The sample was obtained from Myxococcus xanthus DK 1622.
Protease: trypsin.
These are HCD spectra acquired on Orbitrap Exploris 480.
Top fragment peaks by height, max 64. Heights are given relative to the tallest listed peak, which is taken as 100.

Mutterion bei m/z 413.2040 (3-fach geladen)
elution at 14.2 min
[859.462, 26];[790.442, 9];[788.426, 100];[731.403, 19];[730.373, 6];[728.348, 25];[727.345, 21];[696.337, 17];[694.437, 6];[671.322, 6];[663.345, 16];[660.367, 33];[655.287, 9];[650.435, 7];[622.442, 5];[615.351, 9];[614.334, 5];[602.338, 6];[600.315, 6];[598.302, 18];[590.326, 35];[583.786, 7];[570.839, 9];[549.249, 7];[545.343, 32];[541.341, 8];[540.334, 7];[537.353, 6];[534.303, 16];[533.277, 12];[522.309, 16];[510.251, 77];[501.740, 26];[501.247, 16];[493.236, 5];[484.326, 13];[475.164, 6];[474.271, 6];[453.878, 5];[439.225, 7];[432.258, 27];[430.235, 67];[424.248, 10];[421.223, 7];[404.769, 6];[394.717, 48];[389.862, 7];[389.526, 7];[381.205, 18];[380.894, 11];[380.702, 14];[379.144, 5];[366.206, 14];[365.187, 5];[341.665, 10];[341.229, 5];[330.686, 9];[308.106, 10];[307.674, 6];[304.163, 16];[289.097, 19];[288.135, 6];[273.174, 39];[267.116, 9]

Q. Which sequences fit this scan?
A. AFC(cam)AGADLKER
Probability: 99%
Competing matches: none found

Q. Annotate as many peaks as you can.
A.
  273.174 y4²⁺
  289.097 int. C(cam)AG
  304.163 y2
  308.106 int. FC(cam)
  330.686 y5²⁺
  366.206 y6²⁺
  379.144 b3
  389.526 y10³⁺
  389.862 y10³⁺ isotope
  394.717 y7²⁺
  430.235 y8²⁺
  432.258 y3
  501.247 y9-H2O²⁺
  501.740 y9-NH3²⁺
  510.251 y9²⁺
  545.343 y4
  583.786 y10²⁺
  660.367 y5
  731.403 y6
  788.426 y7
  859.462 y8